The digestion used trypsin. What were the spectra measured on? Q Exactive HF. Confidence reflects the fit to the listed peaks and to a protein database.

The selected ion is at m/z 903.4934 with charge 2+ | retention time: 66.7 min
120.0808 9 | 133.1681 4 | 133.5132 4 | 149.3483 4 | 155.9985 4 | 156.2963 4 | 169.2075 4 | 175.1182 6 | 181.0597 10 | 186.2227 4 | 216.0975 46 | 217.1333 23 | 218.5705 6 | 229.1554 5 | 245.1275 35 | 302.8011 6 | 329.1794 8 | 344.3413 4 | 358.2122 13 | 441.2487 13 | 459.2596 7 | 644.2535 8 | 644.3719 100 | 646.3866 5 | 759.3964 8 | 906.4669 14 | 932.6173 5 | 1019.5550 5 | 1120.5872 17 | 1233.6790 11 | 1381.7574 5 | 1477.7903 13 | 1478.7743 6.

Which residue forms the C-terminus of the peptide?
Residue: arginine (R).

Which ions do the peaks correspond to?
  175.1182 y1
  644.3719 y6
  759.3964 y7
  906.4669 y8
  1019.5550 y9
  1120.5872 y10
  1233.6790 y11
  1477.7903 y13
  216.0975 b2
  329.1794 b3
  459.2596 y4-17
  217.1333 internal PF-28
  245.1275 internal PF
  358.2122 internal LPF
  120.0808 imm(F)

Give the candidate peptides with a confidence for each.
- SQLPFLTIFDPASLTR [99%]

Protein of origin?
Glycosidase Rv0584 (Aud_008477, A0A8E0V2Z3, Aspergillus udagawae), residues 371 to 386 (shared; other genes: 3).

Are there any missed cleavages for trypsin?
No, none.

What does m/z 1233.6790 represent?
What appears at m/z 1233.6790 is y11, namely the last 11 residues (LTIFDPASLTR), charge 1+.